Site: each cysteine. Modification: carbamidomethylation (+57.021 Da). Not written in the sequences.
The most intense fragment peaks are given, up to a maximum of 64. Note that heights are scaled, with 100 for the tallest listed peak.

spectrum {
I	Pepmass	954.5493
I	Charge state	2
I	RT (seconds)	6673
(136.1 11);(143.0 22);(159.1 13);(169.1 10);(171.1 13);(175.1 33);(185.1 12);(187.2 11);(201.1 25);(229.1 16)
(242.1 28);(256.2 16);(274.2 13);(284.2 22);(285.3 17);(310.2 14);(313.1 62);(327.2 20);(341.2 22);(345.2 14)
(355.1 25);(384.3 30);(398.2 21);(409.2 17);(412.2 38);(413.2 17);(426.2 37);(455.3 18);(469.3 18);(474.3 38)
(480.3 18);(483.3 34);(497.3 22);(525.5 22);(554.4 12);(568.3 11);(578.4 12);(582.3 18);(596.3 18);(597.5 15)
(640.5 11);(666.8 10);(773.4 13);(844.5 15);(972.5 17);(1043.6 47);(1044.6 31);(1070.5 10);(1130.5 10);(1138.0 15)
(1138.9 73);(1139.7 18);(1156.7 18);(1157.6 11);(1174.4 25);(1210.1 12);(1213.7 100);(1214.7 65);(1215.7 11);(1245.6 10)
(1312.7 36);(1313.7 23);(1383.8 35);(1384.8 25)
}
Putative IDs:
- LGIAAVAVGIAQAALDEAVR, almost certain
Modifications: none
Molecular formula: C84H146N24O26
Theoretical neutral mass: 1907.0840 Da
Precursor mass error: +0.0 ppm
Cleavages seen: 16 of 19
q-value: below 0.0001
Observed mass: 1907.084 Da
Residues the ladder does not order: L1-G2, A14-D16
Peaks accounted for:
a2 143.0
b2 171.1
y1 175.1
a3 or y2-H2O 256.2
y2 274.2
b3 284.2
y3-H2O or a4 327.2
y3 345.2
b4 355.1
a5 398.2
b5 426.2
y4 474.3
a6 497.3
b6 525.5
a7 568.3
b7-H2O 578.4
b7 596.3
y7 773.4
y8 844.5
y9 972.5
y10 1043.6
y10 M+1 1044.6
y11 1156.7
y11 M+1 1157.6
y12 1213.7
y12 M+1 1214.7
y13 1312.7
y13 M+1 1313.7
y14 1383.8
y14 M+1 1384.8

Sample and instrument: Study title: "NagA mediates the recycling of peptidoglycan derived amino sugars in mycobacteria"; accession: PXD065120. The sample was prepared from Mycolicibacterium smegmatis. Conditions of this sample: material: whole cells; medium: Middlebrook 7H9; time: mid-exponential phase (OD600 0.8); genotype: wild type. Proteins were subjected to digestion with trypsin. Recorded on Orbitrap Fusion. Expect fragment mass errors of up to 0.5 m/z.